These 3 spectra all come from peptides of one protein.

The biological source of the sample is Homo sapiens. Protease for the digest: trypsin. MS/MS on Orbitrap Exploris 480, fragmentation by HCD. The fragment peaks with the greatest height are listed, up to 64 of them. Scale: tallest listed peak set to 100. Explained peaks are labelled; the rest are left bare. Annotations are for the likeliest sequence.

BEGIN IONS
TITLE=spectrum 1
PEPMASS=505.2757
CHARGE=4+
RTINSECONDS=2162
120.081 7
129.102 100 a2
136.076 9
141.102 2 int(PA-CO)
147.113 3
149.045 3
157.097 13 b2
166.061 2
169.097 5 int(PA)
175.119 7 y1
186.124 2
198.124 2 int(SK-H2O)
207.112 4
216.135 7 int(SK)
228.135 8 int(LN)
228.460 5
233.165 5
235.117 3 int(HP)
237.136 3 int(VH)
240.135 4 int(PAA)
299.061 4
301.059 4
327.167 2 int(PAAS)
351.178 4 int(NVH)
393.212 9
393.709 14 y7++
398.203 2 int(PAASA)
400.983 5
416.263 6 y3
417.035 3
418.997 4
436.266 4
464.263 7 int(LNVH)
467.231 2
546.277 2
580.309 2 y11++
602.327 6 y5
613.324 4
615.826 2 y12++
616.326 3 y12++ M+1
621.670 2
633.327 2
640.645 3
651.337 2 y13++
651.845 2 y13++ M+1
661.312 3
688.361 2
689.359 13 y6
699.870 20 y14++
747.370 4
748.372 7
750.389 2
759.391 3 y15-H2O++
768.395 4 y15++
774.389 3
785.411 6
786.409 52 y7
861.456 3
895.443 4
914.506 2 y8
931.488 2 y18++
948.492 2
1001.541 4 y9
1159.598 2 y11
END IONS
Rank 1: GVLNVHPAASASKPSADQIR 99%

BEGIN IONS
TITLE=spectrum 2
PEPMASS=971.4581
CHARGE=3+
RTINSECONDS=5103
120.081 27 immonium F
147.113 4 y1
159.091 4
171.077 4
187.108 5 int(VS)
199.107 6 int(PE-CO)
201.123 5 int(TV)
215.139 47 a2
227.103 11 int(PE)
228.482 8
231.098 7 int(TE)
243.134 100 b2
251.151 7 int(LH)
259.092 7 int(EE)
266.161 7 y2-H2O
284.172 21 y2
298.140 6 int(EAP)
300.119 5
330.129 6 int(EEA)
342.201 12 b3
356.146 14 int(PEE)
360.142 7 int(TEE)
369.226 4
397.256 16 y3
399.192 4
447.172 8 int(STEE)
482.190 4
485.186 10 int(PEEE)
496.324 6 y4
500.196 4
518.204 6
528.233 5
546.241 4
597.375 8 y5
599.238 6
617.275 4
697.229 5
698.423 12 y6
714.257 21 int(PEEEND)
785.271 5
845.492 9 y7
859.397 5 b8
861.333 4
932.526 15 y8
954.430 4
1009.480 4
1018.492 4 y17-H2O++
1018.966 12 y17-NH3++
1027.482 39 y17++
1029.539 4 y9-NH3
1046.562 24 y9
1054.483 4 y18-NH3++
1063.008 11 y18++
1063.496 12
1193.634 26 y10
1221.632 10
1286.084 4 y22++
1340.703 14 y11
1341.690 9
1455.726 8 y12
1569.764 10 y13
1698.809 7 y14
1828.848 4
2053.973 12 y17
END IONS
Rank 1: IEVSTEEAPEEENDFFNSFTTVLHK 99%

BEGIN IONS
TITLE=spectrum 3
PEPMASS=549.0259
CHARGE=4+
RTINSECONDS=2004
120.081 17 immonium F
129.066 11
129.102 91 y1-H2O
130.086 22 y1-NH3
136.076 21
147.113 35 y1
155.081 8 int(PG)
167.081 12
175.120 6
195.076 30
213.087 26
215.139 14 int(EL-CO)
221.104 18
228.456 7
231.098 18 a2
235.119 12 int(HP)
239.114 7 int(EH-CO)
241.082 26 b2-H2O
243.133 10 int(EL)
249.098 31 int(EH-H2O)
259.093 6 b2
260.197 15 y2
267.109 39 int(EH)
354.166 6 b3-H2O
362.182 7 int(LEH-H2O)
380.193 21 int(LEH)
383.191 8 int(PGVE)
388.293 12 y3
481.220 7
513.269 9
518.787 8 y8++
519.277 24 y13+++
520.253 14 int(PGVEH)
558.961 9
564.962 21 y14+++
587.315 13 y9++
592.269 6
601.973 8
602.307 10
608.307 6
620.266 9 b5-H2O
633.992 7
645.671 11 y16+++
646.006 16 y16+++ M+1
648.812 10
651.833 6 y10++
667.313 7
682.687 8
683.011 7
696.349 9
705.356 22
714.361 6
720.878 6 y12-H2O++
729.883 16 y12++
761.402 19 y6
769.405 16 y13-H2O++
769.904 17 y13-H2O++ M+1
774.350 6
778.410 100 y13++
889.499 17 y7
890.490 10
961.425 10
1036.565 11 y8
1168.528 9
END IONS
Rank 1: EELEHPGVEHFKEEDKLK 99%

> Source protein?
PHD finger protein 3 (PHF3, Q92576).